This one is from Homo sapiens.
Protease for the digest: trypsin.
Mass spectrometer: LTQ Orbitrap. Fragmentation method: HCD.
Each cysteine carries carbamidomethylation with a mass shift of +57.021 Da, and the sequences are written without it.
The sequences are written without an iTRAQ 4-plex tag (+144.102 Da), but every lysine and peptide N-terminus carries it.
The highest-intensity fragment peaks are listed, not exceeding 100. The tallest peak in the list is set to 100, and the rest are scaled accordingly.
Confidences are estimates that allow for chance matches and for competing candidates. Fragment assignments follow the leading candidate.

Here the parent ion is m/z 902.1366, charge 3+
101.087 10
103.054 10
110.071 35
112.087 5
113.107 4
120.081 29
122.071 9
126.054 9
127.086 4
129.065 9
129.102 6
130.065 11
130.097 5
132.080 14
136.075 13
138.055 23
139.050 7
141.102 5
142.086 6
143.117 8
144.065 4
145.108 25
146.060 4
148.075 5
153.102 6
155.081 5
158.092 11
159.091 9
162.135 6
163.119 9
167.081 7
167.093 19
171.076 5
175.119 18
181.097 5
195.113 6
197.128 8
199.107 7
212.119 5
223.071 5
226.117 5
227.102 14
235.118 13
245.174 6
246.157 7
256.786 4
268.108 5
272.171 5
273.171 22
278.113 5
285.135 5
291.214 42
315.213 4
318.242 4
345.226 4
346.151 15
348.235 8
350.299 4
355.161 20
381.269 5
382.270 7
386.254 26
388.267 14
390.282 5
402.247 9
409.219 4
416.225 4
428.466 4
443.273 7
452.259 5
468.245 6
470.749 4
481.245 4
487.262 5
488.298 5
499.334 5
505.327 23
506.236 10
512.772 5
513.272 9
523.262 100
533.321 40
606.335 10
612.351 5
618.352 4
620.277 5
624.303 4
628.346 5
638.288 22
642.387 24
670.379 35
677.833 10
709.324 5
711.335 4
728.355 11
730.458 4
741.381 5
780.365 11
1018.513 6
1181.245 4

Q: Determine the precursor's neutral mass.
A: Computed: 2703.388 Da. Method: (m/z − 1.00728) × 3.

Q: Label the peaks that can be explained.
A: 110.071 [imm H], 112.087 [imm R-NH3], 120.081 [imm F], 136.075 [imm Y], 145.108 [intact tag], 158.092 [y1-NH3], 175.119 [y1], 199.107 [int(PE-CO)], 227.102 [int(PE)], 235.118 [int(HP)], 245.174 [a1], 246.157 [y2], 273.171 [b1], 278.113 [int(NY)], 285.135 [int(FH)], 355.161 [int(PEQ)], 386.254 [b2], 402.247 [int(KE)], 409.219 [y3], 468.245 [int(PEQL)], 505.327 [a3], 506.236 [y4-NH3], 512.772 [b7(2+)], 523.262 [y4], 533.321 [b3], 638.288 [y5], 642.387 [a4], 670.379 [b4], 709.324 [y6], 780.365 [y7]

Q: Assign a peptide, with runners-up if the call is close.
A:
* QLFHPEQLITGKEDAAN[Deamidated]NYAR	0.98

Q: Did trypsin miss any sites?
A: 1 found, after K12.

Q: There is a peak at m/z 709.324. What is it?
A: m/z 709.324 represents y6, namely the last 6 residues (ANNYAR), charge 1+.